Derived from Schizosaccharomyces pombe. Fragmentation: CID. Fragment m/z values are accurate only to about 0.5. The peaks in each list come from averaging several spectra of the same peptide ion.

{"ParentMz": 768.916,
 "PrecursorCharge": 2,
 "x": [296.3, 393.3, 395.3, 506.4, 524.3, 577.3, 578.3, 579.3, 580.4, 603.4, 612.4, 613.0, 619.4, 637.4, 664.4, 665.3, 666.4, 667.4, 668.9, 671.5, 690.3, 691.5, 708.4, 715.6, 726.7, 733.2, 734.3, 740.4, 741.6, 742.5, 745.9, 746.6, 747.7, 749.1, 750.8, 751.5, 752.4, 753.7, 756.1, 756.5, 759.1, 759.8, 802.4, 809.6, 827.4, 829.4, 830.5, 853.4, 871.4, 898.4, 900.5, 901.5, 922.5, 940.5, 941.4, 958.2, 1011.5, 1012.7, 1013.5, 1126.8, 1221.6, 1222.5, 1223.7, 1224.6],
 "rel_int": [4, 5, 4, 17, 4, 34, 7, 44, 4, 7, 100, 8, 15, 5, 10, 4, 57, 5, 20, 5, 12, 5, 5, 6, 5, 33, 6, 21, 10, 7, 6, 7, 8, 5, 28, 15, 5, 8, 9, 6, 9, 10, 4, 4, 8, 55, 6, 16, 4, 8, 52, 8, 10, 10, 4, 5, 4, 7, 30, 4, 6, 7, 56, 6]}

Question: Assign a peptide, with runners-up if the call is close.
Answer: LSIPIIAYSPFC[Carbamidomethyl]R - very high, 99%

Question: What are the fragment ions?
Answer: 579.3 (y4) | 666.4 (y5) | 829.4 (y6) | 900.5 (y7) | 1013.5 (y8) | 1223.7 (y10) | 612.4 (y10(2+)) | 668.9 (y11(2+)) | 524.3 (b5) | 637.4 (b6) | 708.4 (b7) | 296.3 (b3-H2O) | 393.3 (b4-H2O) | 506.4 (b5-H2O) | 619.4 (b6-H2O) | 940.5 (b9-H2O) | 759.8 (parent-H2O(2+)) | 580.4 (y4 M+1) | 667.4 (y5 M+1) | 830.5 (y6 M+1) | 901.5 (y7 M+1) | 941.4 (b9-H2O M+1) | 1224.6 (y10 M+1)

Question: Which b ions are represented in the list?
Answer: b5, b6 and b7.